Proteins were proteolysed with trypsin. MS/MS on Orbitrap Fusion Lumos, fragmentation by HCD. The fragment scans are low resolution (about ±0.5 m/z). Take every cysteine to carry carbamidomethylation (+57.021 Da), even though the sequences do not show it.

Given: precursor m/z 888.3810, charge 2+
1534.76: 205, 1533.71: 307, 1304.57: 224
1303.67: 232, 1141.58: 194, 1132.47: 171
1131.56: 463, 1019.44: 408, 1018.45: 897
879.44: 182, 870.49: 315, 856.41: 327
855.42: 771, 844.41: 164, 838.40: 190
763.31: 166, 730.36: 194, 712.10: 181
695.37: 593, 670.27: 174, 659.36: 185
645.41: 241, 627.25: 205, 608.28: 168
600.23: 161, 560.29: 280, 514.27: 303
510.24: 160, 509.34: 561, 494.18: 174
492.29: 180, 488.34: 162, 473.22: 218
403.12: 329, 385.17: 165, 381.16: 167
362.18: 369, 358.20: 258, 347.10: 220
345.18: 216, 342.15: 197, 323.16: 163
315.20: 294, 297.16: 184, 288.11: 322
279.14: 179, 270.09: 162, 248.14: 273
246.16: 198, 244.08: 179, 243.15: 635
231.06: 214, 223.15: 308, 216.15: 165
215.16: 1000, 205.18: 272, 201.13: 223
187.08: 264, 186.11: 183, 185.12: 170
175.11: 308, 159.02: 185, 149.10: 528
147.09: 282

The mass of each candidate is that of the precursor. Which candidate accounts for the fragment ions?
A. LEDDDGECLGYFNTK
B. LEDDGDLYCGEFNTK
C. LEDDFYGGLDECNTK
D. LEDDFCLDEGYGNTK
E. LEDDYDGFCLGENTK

LEDDGDLYCGEFNTK (B).

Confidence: 99%
Assigned peaks: 147.09 (y1 +K); 248.14 (y2 +T); 362.18 (y3 +N); 509.34 (y4 +F); 695.37 (y6 +GE); 855.42 (y7 +C); 1018.45 (y8 +Y); 1131.56 (y9 +L); 1303.67 (y11 +GD); 1533.71 (y13 +DD); 243.15 (b2 +LE); 358.20 (b3 +D); 473.22 (b4 +D); 645.41 (b6 +GD); 231.06 (y2-NH3); 345.18 (y3-NH3); 492.29 (y4-NH3); 838.40 (y7-NH3); 627.25 (b6-H2O); 215.16 (a2); 730.36 (a7); 879.44 (precursor-H2O++); 510.24 (y4 M+1); 856.41 (y7 M+1); 1019.44 (y8 M+1); 1132.47 (y9 M+1); 1304.57 (y11 M+1); 1534.76 (y13 M+1)